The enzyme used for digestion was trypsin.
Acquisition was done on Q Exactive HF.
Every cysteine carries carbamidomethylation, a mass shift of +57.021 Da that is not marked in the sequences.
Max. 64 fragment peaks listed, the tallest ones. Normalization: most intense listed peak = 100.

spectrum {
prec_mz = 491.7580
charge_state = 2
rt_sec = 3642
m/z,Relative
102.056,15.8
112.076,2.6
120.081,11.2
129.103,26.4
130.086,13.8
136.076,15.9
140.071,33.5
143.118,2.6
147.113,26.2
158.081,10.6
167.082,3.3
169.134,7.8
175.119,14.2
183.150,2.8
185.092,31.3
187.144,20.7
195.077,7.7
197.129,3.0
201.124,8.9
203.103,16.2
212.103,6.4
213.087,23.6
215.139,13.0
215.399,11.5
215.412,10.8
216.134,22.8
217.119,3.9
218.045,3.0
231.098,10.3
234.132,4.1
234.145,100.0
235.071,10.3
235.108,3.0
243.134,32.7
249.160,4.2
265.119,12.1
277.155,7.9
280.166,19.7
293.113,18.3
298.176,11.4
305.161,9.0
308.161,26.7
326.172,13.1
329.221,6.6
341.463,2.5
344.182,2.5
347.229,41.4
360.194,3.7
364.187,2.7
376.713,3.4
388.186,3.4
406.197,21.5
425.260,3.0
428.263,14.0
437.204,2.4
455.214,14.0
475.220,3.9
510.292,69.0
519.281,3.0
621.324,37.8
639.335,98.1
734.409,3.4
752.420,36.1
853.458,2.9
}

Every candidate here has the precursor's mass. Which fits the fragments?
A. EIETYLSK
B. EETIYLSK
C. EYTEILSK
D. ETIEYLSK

Answer: D, ETIEYLSK.

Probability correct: 99%
Ion assignments:
147.113  y1
234.145  y2
347.229  y3
510.292  y4
639.335  y5
752.420  y6
376.713  y6^2
231.098  b2
344.182  b3
129.103  y1-18
130.086  y1-17
216.134  y2-18
217.119  y2-17
329.221  y3-18
621.324  y5-18
734.409  y6-18
213.087  b2-18
326.172  b3-18
455.214  b4-18
102.056  a1
203.103  a2
187.144  int. TI-28
197.129  int. TI-18
201.124  int. LS
215.139  int. TI
243.134  int. IE
249.160  int. YL-28
265.119  int. EY-28
277.155  int. YL
293.113  int. EY
364.187  int. YLS
388.186  int. IEY-18
406.197  int. IEY
519.281  int. IEYL
136.076  Y immonium